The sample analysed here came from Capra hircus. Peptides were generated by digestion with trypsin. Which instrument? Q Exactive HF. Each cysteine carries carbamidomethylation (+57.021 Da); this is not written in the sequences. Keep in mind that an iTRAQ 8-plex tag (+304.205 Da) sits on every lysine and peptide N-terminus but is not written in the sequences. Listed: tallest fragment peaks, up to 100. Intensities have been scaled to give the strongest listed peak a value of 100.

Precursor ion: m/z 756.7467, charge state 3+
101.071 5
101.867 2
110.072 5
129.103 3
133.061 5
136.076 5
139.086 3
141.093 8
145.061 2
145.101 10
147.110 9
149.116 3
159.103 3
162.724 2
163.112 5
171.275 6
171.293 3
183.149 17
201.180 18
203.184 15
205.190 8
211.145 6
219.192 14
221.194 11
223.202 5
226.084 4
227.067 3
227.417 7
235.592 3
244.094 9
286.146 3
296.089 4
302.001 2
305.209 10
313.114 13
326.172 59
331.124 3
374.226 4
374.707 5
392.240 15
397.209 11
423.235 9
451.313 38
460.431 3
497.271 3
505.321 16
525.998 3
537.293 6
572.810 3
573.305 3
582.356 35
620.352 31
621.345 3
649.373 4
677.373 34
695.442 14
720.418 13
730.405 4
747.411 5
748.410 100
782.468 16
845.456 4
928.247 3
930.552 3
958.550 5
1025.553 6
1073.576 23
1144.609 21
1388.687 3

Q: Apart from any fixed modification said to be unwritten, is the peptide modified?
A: No, nothing to report.

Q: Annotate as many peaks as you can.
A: y1 +K at 451.313, y2 +M at 582.356, y3 +L at 695.442, y4 +S at 782.468, y6 +DQ at 1025.553, b1 +S at 392.240, b2 +L at 505.321, b3 +D at 620.352, b4 +G at 677.373, b5 +A at 748.410, b6 +P at 845.456, b7 +I at 958.550, b8 +D at 1073.576, b9 +A at 1144.609, b5-H2O at 730.405, a5 at 720.418, a7 at 930.552, int(PI-CO) at 183.149, int(PI) at 211.145, int(DQ) at 244.094, int(DQS-H2O) at 313.114, int(PID) at 326.172, int(DQS) at 331.124, int(APID) at 397.209, Imm-Q at 101.071, tag ion at 305.209

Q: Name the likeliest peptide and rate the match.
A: {"SLDGAPIDAVDQSLMK": 0.99}

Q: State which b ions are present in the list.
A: b1, b2, b3, b4, b5, b6, b7, b8 and b9.

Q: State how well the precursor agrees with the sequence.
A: Calculated m/z 756.7504 implies an error of -4.8 ppm.

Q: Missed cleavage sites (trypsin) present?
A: Zero missed sites.

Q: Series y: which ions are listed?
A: y1, y2, y3, y4 and y6.